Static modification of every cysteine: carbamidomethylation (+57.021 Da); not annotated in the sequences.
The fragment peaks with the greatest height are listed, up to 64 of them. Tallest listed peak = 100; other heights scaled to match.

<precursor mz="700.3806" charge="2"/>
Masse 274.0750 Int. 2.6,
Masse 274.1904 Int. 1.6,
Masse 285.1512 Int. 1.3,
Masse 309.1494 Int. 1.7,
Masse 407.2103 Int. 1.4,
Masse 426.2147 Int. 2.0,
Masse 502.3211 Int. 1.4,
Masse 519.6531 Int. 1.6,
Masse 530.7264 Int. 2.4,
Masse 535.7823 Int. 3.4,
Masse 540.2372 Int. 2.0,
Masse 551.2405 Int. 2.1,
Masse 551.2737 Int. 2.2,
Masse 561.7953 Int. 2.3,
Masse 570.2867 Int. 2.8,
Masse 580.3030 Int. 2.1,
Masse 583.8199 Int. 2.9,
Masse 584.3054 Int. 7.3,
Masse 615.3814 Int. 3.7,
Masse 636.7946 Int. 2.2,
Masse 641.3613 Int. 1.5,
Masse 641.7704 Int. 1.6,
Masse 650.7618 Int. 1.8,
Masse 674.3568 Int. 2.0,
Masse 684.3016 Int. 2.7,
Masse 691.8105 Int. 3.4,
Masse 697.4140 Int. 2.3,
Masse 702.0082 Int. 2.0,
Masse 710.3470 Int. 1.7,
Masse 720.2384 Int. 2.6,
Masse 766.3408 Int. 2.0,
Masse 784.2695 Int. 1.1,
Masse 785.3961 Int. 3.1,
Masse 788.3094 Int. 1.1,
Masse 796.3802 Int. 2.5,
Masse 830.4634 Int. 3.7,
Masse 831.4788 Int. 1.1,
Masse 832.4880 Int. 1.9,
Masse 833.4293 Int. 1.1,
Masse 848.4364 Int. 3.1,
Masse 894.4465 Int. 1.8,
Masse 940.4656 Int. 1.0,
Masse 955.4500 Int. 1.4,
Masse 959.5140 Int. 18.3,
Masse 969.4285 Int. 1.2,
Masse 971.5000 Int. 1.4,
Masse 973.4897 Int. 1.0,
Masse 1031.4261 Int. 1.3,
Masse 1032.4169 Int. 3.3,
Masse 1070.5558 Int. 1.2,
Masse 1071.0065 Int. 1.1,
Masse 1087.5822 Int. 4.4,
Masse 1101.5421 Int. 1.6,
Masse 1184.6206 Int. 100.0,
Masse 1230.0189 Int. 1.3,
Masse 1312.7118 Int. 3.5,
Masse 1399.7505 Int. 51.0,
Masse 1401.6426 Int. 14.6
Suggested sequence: SKPQEDTLQVVR
Posterior probability: 99%
PTMs: none; Molecular formula: C59H102N18O21; Calculated mass: 1398.7467 Da; Explained intensity: 67%; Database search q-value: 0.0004; Precursor neutral mass: 1398.747 Da; Specificity: one end was not made by the enzyme; Order taken from the database: D6-V10, V11-R12
Fragment assignments:
y2	274.1904
y9-NH3++	535.7823
b5	570.2867
y10-H2O++	583.8199
y10-NH3++	584.3054
y7	830.4634
y8	959.5140
y9-NH3	1070.5558
y9	1087.5822
y10	1184.6206
y11	1312.7118
precursor	1399.7505

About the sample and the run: The sample is from Mus musculus. Peptides were generated by digestion with trypsin. Acquisition instrument: timsTOF Pro. Fragments with a clear isotope pattern were recalculated as singly charged ions.